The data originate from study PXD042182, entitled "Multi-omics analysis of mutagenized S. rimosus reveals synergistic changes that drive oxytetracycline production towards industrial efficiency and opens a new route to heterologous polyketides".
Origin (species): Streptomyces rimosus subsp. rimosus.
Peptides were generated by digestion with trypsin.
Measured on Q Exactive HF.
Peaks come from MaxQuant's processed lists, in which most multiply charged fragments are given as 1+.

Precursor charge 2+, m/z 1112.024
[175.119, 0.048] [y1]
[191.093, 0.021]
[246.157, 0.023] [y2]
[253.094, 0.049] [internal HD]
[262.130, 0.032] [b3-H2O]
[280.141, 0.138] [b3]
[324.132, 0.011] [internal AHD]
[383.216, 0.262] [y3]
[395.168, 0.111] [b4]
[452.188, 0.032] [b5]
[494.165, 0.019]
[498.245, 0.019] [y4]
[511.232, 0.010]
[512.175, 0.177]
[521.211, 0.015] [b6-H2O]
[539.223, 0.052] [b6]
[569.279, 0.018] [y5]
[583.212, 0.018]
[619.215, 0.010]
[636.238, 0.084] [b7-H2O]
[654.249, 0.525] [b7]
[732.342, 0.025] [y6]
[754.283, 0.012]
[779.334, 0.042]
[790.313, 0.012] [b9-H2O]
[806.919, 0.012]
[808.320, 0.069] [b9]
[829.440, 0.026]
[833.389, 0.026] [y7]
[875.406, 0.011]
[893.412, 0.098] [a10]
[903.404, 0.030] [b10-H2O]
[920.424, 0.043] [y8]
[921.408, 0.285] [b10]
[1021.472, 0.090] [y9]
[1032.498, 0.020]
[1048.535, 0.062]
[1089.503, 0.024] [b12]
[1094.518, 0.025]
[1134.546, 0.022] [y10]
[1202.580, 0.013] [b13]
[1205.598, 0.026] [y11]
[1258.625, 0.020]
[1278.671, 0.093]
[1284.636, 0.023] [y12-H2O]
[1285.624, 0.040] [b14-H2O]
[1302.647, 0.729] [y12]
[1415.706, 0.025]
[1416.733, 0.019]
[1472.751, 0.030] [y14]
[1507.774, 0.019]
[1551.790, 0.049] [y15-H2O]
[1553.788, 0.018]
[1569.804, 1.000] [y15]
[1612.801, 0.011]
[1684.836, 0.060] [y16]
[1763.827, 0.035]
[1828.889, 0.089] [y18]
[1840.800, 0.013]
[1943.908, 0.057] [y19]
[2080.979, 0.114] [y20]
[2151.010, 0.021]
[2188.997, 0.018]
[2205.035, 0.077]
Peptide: AAHDGSDPGLPALTSTYADHAR [99%]
Theoretical neutral mass: 2222.0352 Da
Cleavages seen: 20 of 21
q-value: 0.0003
Protein: Linear gramicidin synthase subunit B (lgrB1, A0ABY3YSQ8)
Position in protein: 1129-1150